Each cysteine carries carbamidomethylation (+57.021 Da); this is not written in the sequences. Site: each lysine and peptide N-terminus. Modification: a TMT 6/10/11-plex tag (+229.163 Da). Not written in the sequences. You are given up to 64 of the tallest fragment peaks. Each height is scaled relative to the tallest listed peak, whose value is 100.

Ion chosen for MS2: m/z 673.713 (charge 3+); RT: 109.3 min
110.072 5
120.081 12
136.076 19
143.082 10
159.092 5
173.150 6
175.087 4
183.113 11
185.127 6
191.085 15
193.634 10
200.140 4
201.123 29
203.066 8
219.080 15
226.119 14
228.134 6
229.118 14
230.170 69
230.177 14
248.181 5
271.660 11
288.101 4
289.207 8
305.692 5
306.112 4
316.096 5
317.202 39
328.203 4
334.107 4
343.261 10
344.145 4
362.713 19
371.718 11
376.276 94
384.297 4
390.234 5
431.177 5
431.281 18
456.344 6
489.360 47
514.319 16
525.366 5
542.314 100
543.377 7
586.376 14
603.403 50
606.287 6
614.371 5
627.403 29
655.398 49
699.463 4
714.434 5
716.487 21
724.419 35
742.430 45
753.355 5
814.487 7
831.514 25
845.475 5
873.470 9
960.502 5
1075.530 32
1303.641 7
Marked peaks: b3 at 542.314; y1 at 376.276; tag ion at 230.170; y3 at 603.403; b4 at 655.398; y2 at 489.360; b5 at 742.430; b1 at 317.202; b5-H2O at 724.419; b8 at 1075.530; a4 at 627.403; IS internal at 201.123; y5 at 831.514; y4 at 716.487; a3 at 514.319; SM-CO internal at 191.085; SM internal at 219.080; y3-NH3 at 586.376; DI internal at 229.118; PQ internal at 226.119; IS-H2O internal at 183.113; b6 at 873.470; SD internal at 203.066; a1 at 289.207; b10 at 1303.641; y5-NH3 at 814.487; LN internal at 228.134; a5 at 714.434; SDID internal at 431.177; MSD-H2O internal at 316.096; b7 at 960.502; a6 at 845.475; MSD internal at 334.107; LN-CO internal at 200.140; SMS internal at 306.112; SMS-H2O internal at 288.101; DID internal at 344.145; y4-NH3 at 699.463
Assignment: SPQISMSDIDLNLK [high]
PTMs: only the fixed ones
Molecular formula: C82[13C]8H153N19[15N]2O28S
Intensity explained: 80%
Taxon: Homo sapiens
Neutral mass: 2018.117 Da
Order not fixed by the main ion series: P2-Q3

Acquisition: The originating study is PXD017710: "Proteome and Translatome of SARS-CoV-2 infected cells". Material from Homo sapiens was analysed. Sample details: run type: fraction series; material: cells; fraction: 5. The peptides come from proteins digested with trypsin. The peptide ions were fragmented by HCD; the mass spectrometer was Q Exactive HF.